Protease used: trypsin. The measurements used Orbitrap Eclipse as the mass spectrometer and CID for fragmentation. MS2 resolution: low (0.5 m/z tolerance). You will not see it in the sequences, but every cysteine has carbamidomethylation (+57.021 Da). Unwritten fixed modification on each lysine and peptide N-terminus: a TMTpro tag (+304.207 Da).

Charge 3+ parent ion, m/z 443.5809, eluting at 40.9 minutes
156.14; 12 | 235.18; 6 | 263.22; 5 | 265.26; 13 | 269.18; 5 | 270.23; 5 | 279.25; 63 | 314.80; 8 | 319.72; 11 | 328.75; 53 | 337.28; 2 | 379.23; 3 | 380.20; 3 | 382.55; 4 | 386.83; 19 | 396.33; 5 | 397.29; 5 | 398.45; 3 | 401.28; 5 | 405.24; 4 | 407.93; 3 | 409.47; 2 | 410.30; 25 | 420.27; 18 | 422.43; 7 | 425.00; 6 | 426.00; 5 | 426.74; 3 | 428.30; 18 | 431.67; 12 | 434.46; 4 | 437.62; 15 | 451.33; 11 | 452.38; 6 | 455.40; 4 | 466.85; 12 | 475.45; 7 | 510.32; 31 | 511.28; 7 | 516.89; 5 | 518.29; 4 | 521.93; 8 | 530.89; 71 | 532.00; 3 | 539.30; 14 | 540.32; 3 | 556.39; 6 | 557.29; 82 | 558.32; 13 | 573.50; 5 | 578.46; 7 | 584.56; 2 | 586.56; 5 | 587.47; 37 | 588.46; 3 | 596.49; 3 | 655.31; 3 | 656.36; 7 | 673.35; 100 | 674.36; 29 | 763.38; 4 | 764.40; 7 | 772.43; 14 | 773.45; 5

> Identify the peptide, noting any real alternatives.
DHVYLQLH
Conf.: 0.99

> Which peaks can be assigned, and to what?
y5 (673.35); b2 (557.29); b6(2+) (530.89); b2(2+) (279.25); b3(2+) (328.75); b7(2+) (587.47); y4 (510.32); y5 iso1 (674.36); b4(2+) (410.30); y6(2+) (386.83); b1 (420.27); precursor-H2O(3+) (437.62); b2-H2O (539.30); y6 (772.43); b2 iso1 (558.32); y1 (156.14); b5(2+) (466.85); b3 (656.36); y4 iso1 (511.28); y6 iso1 (773.45); y2 (269.18); y7(2+) (455.40); b2-H2O iso1 (540.32); y3-H2O (379.23); y5(2+) (337.28)

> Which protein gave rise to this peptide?
Succinate dehydrogenase [ubiquinone] flavoprotein subunit, mitochondrial (SDHA, P31040), residues 362 to 369.